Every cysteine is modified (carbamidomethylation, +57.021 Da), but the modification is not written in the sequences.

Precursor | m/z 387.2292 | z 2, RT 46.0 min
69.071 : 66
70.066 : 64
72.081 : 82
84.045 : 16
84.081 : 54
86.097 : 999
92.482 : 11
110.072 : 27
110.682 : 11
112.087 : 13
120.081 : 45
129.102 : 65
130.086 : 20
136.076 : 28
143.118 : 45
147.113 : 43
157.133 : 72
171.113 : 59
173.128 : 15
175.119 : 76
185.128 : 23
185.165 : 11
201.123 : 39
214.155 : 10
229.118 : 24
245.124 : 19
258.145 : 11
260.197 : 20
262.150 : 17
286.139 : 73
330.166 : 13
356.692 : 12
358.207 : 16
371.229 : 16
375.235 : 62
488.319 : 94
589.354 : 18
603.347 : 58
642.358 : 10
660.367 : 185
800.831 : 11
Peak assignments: 175.119 is y1 | 262.150 is y2 | 375.235 is y3 | 488.319 is y4 | 603.347 is y5 | 660.367 is y6 | 171.113 is b2 | 286.139 is b3 | 245.124 is y2-17 | 358.207 is y3-17 | 642.358 is y6-18 | 143.118 is a2 | 258.145 is a3 | 173.128 is internal LS-28 | 201.123 is internal LS | 229.118 is internal DI | 86.097 is L/I immonium | 112.087 is R-17 immonium
What it could be:
  IGDILSR [98%]
Modifications: none | Elemental formula: C33H60N10O11 | Precursor mass error: -0.6 ppm | Explained intensity: 71% | Bond coverage: 6 of 6 | Neutral mass: 772.444 Da

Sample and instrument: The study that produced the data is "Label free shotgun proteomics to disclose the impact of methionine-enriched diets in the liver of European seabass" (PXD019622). The biological material was derived from Dicentrarchus labrax. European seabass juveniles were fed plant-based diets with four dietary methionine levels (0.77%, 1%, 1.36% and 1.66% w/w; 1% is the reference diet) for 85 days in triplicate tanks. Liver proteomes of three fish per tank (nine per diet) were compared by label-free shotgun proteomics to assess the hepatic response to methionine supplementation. Sample details: material: liver; time: 85 days of feeding. The protein sample was treated with trypsin for digestion. Spectra were acquired on Q Exactive.